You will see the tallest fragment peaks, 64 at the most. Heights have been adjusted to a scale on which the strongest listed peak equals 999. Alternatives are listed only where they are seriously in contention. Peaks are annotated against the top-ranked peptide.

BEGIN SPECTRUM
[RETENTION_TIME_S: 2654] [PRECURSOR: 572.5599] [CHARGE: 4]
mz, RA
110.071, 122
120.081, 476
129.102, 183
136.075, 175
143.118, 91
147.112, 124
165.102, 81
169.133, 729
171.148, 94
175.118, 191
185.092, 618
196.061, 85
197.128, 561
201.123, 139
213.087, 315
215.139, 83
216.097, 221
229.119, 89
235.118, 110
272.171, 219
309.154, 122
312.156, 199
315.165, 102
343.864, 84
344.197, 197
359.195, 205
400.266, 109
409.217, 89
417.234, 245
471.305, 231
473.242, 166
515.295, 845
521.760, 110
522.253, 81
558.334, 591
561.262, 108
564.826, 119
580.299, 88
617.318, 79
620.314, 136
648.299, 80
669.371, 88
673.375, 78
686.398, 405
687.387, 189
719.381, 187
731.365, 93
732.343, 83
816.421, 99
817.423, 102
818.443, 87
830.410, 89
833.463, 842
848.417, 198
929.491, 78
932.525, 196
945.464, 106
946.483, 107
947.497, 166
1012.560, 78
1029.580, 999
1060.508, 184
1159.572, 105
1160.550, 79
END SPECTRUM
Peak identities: 175.12: y1+ | 272.17: y2+ | 400.27: y3+ | 471.31: y4+ | 558.33: y5+ | 686.40: y6+ | 833.46: y7+ | 417.23: y7++ | 932.53: y8+ | 1029.58: y9+ | 515.30: y9++ | 343.86: y9+++ | 564.83: y10++ | 213.09: b2+ | 312.16: b3+ | 732.34: b7+ | 1060.51: b10+ | 1159.57: b11+ | 580.30: b11++ | 669.37: y6-NH3+ | 816.42: y7-NH3+ | 1012.56: y9-NH3+ | 521.76: b10-H2O++ | 522.25: b10-NH3++ | 719.38: b14-NH3++ | 185.09: a2+ | 169.13: internal PV-CO | 197.13: internal PV | 201.12: internal IS | 216.10: internal SQ | 229.12: internal VE | 235.12: internal PH | 315.17: internal SQV | 344.20: internal PVF | 620.31: internal PHGISQ | 110.07: imm. H | 120.08: imm. F | 817.42: y7-NH3+ iso1
Proposed peptide: DPVEPHGISQVVPVFQSAKPR
How sure: high, 99%
Other contenders: none in contention
Modifications: none
Elemental formula: C103H163N29O30
Theoretical neutral mass: 2286.2121 Da
Share of listed intensity explained: 77%
Bond coverage: 14 of 20
Neutral mass: 2286.210 Da

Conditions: Experimental condition: run type: standard. How were the ions fragmented? By HCD. Source: synthetic peptides.